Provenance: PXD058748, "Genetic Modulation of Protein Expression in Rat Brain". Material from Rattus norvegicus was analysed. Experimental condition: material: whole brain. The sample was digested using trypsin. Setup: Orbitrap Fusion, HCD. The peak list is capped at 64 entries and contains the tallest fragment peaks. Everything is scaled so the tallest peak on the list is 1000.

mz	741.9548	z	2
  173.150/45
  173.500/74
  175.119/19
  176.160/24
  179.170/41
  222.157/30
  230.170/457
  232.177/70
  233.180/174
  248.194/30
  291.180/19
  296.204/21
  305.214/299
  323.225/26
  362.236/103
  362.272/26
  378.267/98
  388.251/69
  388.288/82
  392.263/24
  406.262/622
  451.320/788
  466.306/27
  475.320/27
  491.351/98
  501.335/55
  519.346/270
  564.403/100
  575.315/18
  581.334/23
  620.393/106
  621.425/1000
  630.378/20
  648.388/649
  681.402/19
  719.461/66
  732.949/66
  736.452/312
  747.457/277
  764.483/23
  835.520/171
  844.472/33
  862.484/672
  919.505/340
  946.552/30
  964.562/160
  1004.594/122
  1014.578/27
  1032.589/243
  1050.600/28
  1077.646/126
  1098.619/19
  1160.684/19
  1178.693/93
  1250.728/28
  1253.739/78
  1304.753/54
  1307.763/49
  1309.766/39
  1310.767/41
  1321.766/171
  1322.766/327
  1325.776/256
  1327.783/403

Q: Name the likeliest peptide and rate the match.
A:
#1 [TMTpro]-TIEVDGIK[TMTpro] 0.99

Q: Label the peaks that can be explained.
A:
mz,ion
621.425,y3
451.320,y1
862.484,b5
648.388,b3
406.262,b1
919.505,b6
736.452,y4
305.214,cleaved tag
747.457,b4
519.346,b2
1032.589,b7
835.520,y5
964.562,y6
1077.646,y7
1004.594,a7
620.393,a3
564.403,y2
378.267,a1
491.351,a2
732.949,prec-H2O++
719.461,a4
501.335,b2-H2O
844.472,b5-H2O
946.552,y6-H2O
1014.578,b7-H2O
630.378,b3-H2O

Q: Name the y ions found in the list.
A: y1, y2, y3, y4, y5, y6 and y7.